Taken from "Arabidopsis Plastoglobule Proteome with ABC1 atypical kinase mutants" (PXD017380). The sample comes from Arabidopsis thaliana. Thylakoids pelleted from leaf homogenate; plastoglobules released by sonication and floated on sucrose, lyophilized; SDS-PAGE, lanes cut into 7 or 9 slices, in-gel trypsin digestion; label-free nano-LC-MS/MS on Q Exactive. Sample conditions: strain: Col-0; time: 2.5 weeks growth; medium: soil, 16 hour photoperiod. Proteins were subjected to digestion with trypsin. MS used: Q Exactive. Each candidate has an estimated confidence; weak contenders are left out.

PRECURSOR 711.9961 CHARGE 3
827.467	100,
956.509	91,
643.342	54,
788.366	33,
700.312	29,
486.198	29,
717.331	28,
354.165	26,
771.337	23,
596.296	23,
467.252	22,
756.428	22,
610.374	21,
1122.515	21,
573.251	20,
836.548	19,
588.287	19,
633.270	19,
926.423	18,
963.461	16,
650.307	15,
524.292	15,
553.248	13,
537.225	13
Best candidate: AM[Oxidation]AANLEALGYSPEMQFQF (highly likely)
Chemical formula: C95H140N22O30S2; Theoretical neutral mass: 2132.9547 Da; Precursor error: +5.5 ppm; Share of listed intensity explained: 24%; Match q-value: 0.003
Peaks accounted for: 788.366 [b8+], 700.312 [y5+], 717.331 [b7+], 771.337 [b8-NH3+], 588.287 [b6+], 926.423 [y7+], 524.292 [b6-CH4SO+]